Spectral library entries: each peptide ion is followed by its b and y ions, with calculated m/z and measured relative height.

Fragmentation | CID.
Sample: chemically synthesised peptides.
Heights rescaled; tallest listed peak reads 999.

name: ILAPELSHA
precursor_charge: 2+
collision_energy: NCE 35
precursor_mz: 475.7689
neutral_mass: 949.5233
mz: [227.18, 298.21, 314.15, 327.17, 362.68, 395.27, 427.23, 431.25, 556.27, 637.39, 653.33, 724.42, 837.45]
abundance: [629, 390, 20, 100, 380, 90, 20, 400, 10, 20, 919, 999, 50]
ann: ["b2", "b3", "y3", "y6 2+", "y7 2+", "b4", "y4", "b8 2+", "y5", "b6", "y6", "b7", "y8"]

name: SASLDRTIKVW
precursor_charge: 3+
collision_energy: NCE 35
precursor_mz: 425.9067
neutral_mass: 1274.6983
mz: [159.08, 205.10, 401.75, 459.26, 515.81, 536.31, 559.32, 594.84]
abundance: [90, 10, 10, 40, 60, 10, 999, 30]
ann: ["b2", "y1", "y6 2+", "y7 2+", "y8 2+", "b10 2+", "y9 2+", "y10 2+"]

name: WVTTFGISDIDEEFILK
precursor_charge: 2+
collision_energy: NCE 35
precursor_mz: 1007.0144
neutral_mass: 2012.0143
mz: [373.28, 387.20, 488.25, 520.35, 635.32, 649.39, 689.86, 692.34, 763.39, 778.43, 805.42, 813.92, 864.44, 892.46, 893.46, 1120.57, 1121.57, 1208.60, 1235.59, 1321.69, 1378.71, 1493.68, 1525.78, 1626.83, 1640.75, 1727.87, 1753.83, 1866.92]
abundance: [20, 30, 10, 90, 50, 40, 10, 30, 30, 90, 110, 20, 150, 30, 200, 30, 250, 999, 30, 160, 749, 30, 180, 90, 20, 130, 20, 10]
ann: ["y3", "b3", "b4", "y4", "b5", "y5", "y12 2+", "b6", "y13 2+", "y6", "b7", "y14 2+", "y15 2+", "b8", "y7", "b10", "y9", "y10", "b11", "y11", "y12", "b13", "y13", "y14", "b14", "y15", "b15", "b16"]

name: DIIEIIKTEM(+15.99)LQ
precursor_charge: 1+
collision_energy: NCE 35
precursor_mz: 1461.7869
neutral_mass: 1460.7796
mz: [471.24, 584.33, 637.29, 697.41, 765.38, 825.51, 878.47, 926.56, 991.55, 1055.60, 1120.59, 1202.63, 1233.68, 1315.72, 1346.76]
abundance: [370, 879, 30, 609, 639, 140, 290, 729, 190, 729, 190, 420, 330, 999, 310]
ann: ["b4", "b5", "y5", "b6", "y6", "b7", "y7", "b8", "y8", "b9", "y9", "b10", "y10", "b11", "y11"]

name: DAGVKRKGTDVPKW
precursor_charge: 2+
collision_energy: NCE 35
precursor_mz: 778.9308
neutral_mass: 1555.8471
mz: [244.09, 333.19, 343.16, 430.24, 529.31, 543.81, 564.31, 607.85, 612.84, 627.36, 676.89, 685.90, 721.42, 745.39, 755.45, 802.41, 913.52, 930.50, 1028.55, 1086.61, 1127.62, 1214.70]
abundance: [10, 70, 10, 320, 350, 10, 80, 30, 100, 40, 999, 120, 859, 30, 110, 40, 140, 60, 979, 30, 939, 40]
ann: ["b3", "y2", "b4", "y3", "y4", "y9 2+", "b11 2+", "y10 2+", "b12 2+", "b6", "b13 2+", "y12 2+", "y13 2+", "y6", "b7", "y7", "b9", "y8", "b10", "y9", "b11", "y10"]

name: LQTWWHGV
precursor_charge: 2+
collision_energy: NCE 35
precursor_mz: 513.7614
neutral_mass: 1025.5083
mz: [242.15, 312.17, 343.20, 393.19, 426.71, 455.22, 457.22, 498.25, 529.28, 684.33, 715.36, 785.37, 852.42, 909.44]
abundance: [450, 50, 90, 10, 130, 80, 60, 120, 20, 190, 20, 999, 20, 20]
ann: ["b2", "y3", "b3", "y6 2+", "b6 2+", "b7 2+", "y7 2+", "y4", "b4", "y5", "b5", "y6", "b6", "b7"]

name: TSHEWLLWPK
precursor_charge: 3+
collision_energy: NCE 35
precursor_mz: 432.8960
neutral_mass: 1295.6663
mz: [147.11, 244.17, 272.17, 321.14, 326.15, 328.71, 377.68, 421.75, 455.19, 527.26, 543.33, 554.80, 598.32, 641.27, 656.41, 754.35, 867.44]
abundance: [40, 130, 170, 150, 30, 70, 390, 40, 30, 30, 999, 50, 170, 120, 110, 150, 20]
ann: ["y1", "y2", "y4 2+", "b5 2+", "b3", "y5 2+", "b6 2+", "y6 2+", "b4", "b8 2+", "y4", "y8 2+", "y9 2+", "b5", "y5", "b6", "b7"]

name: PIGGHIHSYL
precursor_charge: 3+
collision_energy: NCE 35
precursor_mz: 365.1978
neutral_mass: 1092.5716
mz: [132.10, 211.14, 231.63, 288.17, 295.17, 356.70, 382.20, 385.20, 400.21, 442.22, 462.25, 481.75, 498.77, 519.26, 575.33, 632.34, 712.39, 799.42]
abundance: [170, 30, 30, 10, 50, 150, 30, 20, 370, 180, 20, 999, 70, 10, 10, 30, 10, 10]
ann: ["y1", "b2", "b5 2+", "b6 2+", "y2", "b7 2+", "y3", "y6 2+", "b8 2+", "y8 2+", "b5", "b9 2+", "y9 2+", "y4", "b6", "y5", "b7", "b8"]

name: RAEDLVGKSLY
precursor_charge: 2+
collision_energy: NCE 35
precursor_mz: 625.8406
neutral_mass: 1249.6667
mz: [182.08, 228.15, 295.17, 357.19, 382.20, 435.25, 472.22, 478.76, 510.29, 512.27, 535.30, 567.31, 585.30, 666.38, 684.37, 741.39, 779.47, 869.48, 894.49, 956.52, 1069.60]
abundance: [10, 10, 40, 50, 20, 40, 380, 280, 50, 90, 669, 180, 240, 40, 999, 410, 160, 639, 30, 50, 10]
ann: ["y1", "b2", "y2", "b3", "y3", "b8 2+", "b4", "b9 2+", "y4", "y9 2+", "b10 2+", "y5", "b5", "y6", "b6", "b7", "y7", "b8", "y8", "b9", "b10"]

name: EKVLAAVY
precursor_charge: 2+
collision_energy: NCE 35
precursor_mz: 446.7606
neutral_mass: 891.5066
mz: [182.08, 258.14, 281.15, 352.19, 356.22, 357.21, 423.22, 470.30, 536.31, 541.33, 612.37, 635.38, 711.44]
abundance: [999, 13, 379, 177, 63, 25, 341, 152, 38, 63, 114, 51, 544]
ann: ["y1", "b2", "y2", "y3", "b7 2+", "b3", "y4", "b4", "y5", "b5", "b6", "y6", "b7"]

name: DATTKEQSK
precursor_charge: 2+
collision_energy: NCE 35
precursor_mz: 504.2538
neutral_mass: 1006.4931
mz: [187.07, 234.14, 288.12, 360.70, 362.20, 389.17, 411.22, 431.20, 446.74, 491.25, 517.26, 619.34, 646.30, 720.39, 774.36, 821.44, 861.39]
abundance: [91, 65, 143, 143, 78, 65, 999, 91, 921, 389, 104, 195, 91, 493, 91, 208, 91]
ann: ["b2", "y2", "b3", "y6 2+", "y3", "b4", "y7 2+", "b8 2+", "y8 2+", "y4", "b5", "y5", "b6", "y6", "b7", "y7", "b8"]